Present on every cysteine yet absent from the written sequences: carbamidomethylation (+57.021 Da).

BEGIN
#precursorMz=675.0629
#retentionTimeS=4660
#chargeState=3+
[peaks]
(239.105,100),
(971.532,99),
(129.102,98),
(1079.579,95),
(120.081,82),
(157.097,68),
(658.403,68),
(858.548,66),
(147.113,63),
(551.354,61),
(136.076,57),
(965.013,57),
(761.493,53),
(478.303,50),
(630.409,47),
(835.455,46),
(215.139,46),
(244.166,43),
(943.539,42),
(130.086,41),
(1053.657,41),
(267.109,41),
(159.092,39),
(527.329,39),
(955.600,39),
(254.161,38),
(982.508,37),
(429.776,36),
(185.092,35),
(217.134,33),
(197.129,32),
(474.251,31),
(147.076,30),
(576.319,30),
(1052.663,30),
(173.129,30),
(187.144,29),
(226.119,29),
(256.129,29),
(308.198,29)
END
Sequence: PRPPPLPSEPPPPLPPLPK, 0.99
Modifications: none; Error: +0.1 ppm; Matched intensity: 45%; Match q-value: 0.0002; Species: Homo sapiens; Neutral mass: 2022.167 Da
Fragment assignments: 147.113 [y1]; 244.166 [y2]; 551.354 [y5]; 761.493 [y7]; 858.548 [y8]; 429.776 [y8^2+]; 955.600 [y9]; 478.303 [y9^2+]; 254.161 [b2]; 658.403 [b6]; 971.532 [b9]; 129.102 [y1-18]; 130.086 [y1-17]; 630.409 [a6]; 943.539 [a9]; 308.198 [internal-PPL]

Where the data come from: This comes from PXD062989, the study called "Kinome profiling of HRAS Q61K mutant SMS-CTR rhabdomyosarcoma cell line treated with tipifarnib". Organism(s): Homo sapiens. Experimental condition: strain: SMS-CTR; material: rhabdomyosarcoma cell line; genotype: HRAS Q61K mutant; extract: multiplexed kinase inhibitor bead enrichment. Digest: trypsin. These are HCD spectra acquired on Q Exactive HF.